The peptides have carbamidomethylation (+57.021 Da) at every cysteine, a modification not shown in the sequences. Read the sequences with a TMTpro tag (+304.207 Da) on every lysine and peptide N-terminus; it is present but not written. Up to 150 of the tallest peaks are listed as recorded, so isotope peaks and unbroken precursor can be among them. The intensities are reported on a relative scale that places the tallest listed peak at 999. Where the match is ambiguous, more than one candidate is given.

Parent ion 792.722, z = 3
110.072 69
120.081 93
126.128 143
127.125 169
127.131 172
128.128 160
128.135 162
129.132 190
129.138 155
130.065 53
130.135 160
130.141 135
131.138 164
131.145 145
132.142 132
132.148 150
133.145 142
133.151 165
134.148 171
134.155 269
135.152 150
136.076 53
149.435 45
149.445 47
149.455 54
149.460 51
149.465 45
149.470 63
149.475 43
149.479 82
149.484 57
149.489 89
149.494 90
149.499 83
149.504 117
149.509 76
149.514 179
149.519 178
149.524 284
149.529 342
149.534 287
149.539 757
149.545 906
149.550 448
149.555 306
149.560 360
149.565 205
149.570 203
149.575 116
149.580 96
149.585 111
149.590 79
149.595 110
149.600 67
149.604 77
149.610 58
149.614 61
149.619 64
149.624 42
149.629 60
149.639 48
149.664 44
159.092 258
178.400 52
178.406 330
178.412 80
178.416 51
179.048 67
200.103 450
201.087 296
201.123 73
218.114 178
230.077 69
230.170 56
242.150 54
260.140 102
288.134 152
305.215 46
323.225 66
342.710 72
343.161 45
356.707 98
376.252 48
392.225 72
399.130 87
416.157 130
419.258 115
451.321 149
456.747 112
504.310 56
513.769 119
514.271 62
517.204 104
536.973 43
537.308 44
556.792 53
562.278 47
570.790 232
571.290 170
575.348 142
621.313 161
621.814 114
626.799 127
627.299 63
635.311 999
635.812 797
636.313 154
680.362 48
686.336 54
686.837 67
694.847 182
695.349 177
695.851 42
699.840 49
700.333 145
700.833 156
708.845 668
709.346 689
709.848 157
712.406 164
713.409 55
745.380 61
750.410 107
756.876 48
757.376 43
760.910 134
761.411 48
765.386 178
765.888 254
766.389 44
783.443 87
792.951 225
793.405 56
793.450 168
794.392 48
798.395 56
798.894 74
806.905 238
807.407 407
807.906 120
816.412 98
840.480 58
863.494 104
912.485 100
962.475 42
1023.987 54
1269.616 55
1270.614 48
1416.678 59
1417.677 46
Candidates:
1. AQAHAENNEFITWNDIQA: high
Modified residues: only the fixed ones
Formula: C98[13C]7H155N27[15N]2O34
Bond coverage: 12 of 17
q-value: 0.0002
Taxon: Homo sapiens
Observed mass: 2375.144 Da
Specificity: one end was not made by the enzyme
Fragment matches: H immonium (110.072), F immonium (120.081), tag reporter (126.128), tag reporter (127.125), tag reporter (127.131), tag reporter (128.128), tag reporter (128.135), tag reporter (129.132), tag reporter (129.138), tag reporter (130.135), tag reporter (130.141), tag reporter (131.138), tag reporter (131.145), tag reporter (132.142), tag reporter (132.148), tag reporter (133.145), tag reporter (133.151), tag reporter (134.148), tag reporter (134.155), tag reporter (135.152), W immonium (159.092), y(2)-H2O (200.103), y(2)-NH3 (201.087), y(2) (218.114), whole tag (305.215), internal-NDI (343.161), b(4)^2+ (356.707), b(1) (376.252), b(5)^2+ (392.225), internal-WND (416.157), b(6)^2+ (456.747), b(2) (504.310), b(7)^2+ (513.769), b(7)^2+ isotope (514.271), internal-TWND (517.204), b(8)-NH3^2+ (562.278), b(8)^2+ (570.790), b(8)^2+ isotope (571.290), b(3) (575.348), b(9)-NH3^2+ (626.799), b(9)-NH3^2+ isotope (627.299), b(9)^2+ (635.311), b(9)^2+ isotope (635.812), b(9)^2+ 2nd isotope (636.313), b(10)-H2O^2+ (699.840), b(10)-NH3^2+ (700.333), b(10)-NH3^2+ isotope (700.833), b(10)^2+ (708.845), b(10)^2+ isotope (709.346), b(10)^2+ 2nd isotope (709.848), b(4) (712.406), b(4) isotope (713.409), b(11)-NH3^2+ (756.876), b(11)-NH3^2+ isotope (757.376), b(11)^2+ (765.386), b(11)^2+ isotope (765.888), b(11)^2+ 2nd isotope (766.389), b(5) (783.443), b(12)-H2O^2+ (806.905), b(12)-H2O^2+ isotope (807.407), b(12)-H2O^2+ 2nd isotope (807.906), b(6) (912.485), b(9) (1269.616), b(9) isotope (1270.614), b(10) (1416.678), b(10) isotope (1417.677)

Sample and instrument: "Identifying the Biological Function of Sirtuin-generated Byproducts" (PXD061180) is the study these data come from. The material is from Homo sapiens. Experimental condition: strain: HCT116; material: cell lysate; extract: soluble fraction after 48-58 °C heat gradient; multiplexed treatments: water control, O-acetyl-ADP-ribose, ADP-ribose, nicotinamide, NAD, AMP (1 mM each). Enzymatic digestion was performed using trypsin. Tandem mass spectra were obtained on Orbitrap Fusion Lumos by means of HCD fragmentation.